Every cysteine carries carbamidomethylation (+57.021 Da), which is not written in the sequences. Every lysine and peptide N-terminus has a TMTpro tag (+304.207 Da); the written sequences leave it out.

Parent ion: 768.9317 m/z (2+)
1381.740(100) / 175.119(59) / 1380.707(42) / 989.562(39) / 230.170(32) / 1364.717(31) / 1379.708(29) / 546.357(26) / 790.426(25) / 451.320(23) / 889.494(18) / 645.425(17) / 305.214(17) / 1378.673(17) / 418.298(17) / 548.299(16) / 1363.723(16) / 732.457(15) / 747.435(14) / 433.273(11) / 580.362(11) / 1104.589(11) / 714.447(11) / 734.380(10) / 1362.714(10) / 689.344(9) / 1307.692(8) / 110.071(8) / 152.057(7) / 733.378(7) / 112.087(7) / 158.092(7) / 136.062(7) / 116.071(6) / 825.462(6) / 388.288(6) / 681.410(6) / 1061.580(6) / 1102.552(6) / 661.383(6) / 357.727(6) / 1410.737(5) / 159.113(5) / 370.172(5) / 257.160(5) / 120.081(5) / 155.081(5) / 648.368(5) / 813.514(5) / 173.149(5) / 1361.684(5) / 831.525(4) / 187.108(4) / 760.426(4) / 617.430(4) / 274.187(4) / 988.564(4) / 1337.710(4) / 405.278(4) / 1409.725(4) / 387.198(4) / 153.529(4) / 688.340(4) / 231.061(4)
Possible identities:
- QDLEVVSSTVR | 99%
Modifications: only the fixed ones | Elemental formula: C59[13C]7H114N16[15N]2O23 | Precursor error: +0.6 ppm | Matched intensity: 30% | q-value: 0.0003 | Source protein: Integrator complex subunit 1 (INTS1, Q8N201)
Interpreted peaks: 112.087 is imm. R-NH3 | 158.092 is y1-NH3 | 175.119 is y1 | 257.160 is y2-NH3 | 274.187 is y2 | 305.214 is cleaved tag | 405.278 is a1 | 433.273 is b1 | 548.299 is b2 | 648.368 is y6 | 661.383 is b3 | 747.435 is y7 | 790.426 is b4 | 889.494 is b5 | 988.564 is b6 | 989.562 is y9 | 1104.589 is y10

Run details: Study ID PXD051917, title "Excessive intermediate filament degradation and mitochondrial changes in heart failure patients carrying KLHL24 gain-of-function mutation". Species: Homo sapiens. Digestion protease: trypsin. The measurements used Orbitrap Exploris 480 as the mass spectrometer and HCD for fragmentation.